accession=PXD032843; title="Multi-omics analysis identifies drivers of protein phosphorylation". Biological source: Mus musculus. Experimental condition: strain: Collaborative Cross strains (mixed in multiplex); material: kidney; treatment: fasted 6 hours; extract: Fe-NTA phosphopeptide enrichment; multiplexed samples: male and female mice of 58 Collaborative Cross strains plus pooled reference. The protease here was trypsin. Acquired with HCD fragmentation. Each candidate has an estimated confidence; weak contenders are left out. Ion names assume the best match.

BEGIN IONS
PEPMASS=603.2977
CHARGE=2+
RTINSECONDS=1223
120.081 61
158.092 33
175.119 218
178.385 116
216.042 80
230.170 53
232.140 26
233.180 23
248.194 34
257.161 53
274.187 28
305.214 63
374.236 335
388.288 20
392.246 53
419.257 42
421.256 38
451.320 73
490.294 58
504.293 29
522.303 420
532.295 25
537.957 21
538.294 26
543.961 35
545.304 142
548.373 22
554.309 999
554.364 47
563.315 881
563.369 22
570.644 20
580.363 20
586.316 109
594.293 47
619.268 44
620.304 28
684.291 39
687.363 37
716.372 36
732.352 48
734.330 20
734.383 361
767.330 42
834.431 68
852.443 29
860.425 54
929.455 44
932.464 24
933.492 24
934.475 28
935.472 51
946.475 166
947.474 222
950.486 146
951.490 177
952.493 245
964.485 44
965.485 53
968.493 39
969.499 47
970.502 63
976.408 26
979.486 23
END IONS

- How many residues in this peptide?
  Length: 7 residues.

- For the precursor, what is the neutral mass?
  By the relation M = (m/z − 1.00728) × 2, M is 1204.581 Da.

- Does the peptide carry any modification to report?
  Reportable modification: yes; a TMTpro tag on the N-terminus and phosphorylation on S1.

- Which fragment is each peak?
  y1 +R (175.119); y2 +V (274.187); y3 +F (421.256); y4 +T (522.303); y6 +PD (734.383); b3 +(tmtpro)-S(ph)PD (684.291); y1-NH3 (158.092); y2-NH3 (257.161); y4-H2O (504.293); y5-NH3 (620.304); y6-H2O (716.372); b3-H3PO4 (586.316); b4-H3PO4 (687.363); b4-H2O (767.330); b5-H3PO4 (834.431); b6-H3PO4 (933.492); precursor-H3PO4²⁺ (554.309); precursor-H2O²⁺ (594.293); immonium F (120.081); tag ion (305.214)

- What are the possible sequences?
    (tmtpro)-S(ph)PDTFVR, 99%

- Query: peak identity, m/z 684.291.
  For m/z 684.291, the assignment is b3: the first 3 residues (SPD), charge 1+.

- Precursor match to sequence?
  Error -0.5 ppm vs. calculated m/z 603.2980.

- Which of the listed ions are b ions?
  b3.

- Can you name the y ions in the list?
  y1, y2, y3, y4 and y6.